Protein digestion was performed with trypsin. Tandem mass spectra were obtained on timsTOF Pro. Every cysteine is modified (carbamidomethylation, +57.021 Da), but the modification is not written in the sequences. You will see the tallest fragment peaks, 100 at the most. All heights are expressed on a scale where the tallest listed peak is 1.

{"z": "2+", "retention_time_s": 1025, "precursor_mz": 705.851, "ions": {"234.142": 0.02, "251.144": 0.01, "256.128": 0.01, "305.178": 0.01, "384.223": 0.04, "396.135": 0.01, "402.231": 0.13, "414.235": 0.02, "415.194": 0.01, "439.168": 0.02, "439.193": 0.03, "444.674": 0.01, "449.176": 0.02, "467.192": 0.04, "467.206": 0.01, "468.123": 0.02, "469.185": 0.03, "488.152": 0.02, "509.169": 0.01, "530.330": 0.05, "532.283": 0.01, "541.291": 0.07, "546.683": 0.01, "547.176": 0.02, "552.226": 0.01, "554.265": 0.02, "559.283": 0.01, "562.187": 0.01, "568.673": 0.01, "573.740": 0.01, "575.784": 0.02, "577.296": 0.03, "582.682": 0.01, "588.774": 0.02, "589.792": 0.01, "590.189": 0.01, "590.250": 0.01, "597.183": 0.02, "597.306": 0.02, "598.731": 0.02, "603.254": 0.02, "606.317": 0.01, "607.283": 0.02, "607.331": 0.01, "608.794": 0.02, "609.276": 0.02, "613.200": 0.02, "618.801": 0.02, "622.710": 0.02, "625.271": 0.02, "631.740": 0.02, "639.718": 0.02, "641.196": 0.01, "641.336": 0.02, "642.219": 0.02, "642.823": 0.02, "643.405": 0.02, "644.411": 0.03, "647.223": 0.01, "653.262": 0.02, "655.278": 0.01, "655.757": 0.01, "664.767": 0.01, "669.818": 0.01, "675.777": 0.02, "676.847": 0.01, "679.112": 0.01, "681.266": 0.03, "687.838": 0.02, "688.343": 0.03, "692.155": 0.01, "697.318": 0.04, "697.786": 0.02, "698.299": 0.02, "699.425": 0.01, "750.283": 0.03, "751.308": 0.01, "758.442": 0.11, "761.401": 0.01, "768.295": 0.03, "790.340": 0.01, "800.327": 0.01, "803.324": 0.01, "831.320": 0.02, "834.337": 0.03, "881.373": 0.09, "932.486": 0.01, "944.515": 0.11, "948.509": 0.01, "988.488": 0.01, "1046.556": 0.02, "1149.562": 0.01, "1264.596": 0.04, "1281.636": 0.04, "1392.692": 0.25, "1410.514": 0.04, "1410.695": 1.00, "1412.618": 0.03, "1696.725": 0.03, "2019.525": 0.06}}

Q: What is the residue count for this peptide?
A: 12 residues.

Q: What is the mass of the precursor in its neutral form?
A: Neutral mass: 1409.687 Da; formula: (m/z − 1.00728) × 2.

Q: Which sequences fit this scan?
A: {"EAEHWDIKPASK": "firm, 99%"}

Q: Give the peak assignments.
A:
y2 234.142
y3 305.178
y4 402.231
y5 530.330
y6 643.405
y7 758.442
y8 944.515
y9++ 541.291
y11 1281.636
y11++ 641.336
b4 467.192
b5 653.262
b6 768.295
b7 881.373
b11 1264.596
y4-H2O 384.223
y9-H2O++ 532.283
y10-NH3++ 597.306
b4-H2O 449.176
b6-H2O 750.283
a4 439.193
a5 625.271
prec 1410.695
PAS internal 256.128
WDI internal 415.194
HWD internal 439.168

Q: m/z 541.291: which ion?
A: At m/z 541.291: y9++, corresponding to the last 9 residues (HWDIKPASK), charge 2+.

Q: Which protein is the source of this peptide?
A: Aspartyl aminopeptidase (dnpep, A0A6P6P2P7, Carassius auratus), residues 51 to 62; number of other genes with the same peptide: 25.

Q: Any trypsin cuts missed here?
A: None were missed.